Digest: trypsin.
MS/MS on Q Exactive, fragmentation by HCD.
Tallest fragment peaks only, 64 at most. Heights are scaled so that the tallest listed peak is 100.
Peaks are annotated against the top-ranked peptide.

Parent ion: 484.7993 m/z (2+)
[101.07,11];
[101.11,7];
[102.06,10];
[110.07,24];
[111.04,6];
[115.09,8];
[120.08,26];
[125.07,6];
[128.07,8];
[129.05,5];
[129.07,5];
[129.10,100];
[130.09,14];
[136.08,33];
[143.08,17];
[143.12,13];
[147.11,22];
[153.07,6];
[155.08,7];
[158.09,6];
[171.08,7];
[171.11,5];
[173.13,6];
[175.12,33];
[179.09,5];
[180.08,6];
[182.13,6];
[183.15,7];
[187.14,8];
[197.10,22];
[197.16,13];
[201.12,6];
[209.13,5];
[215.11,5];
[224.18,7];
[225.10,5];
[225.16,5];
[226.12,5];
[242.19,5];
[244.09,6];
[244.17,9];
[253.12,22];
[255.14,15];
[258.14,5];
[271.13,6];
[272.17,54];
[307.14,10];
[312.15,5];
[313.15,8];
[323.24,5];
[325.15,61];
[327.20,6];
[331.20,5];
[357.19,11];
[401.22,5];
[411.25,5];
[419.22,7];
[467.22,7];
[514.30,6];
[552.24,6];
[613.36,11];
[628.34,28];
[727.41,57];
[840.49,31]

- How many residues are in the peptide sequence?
  8 residues in total.

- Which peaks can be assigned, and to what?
  175.12 y1 | 272.17 y2 | 401.22 y3 | 514.30 y4 | 628.34 y5 | 727.41 y6 | 840.49 y7 | 242.19 b2 | 158.09 y1-NH3 | 255.14 y2-NH3 | 224.18 b2-H2O | 225.16 b2-NH3 | 323.24 b3-H2O | 101.11 a1 | 327.20 int LVN | 102.06 imm(E)

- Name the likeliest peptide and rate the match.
  - KLVNLEPR 99%

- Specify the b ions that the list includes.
  b2.

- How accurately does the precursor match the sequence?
  The m/z should be 484.7980 in theory, so the error is +2.7 ppm.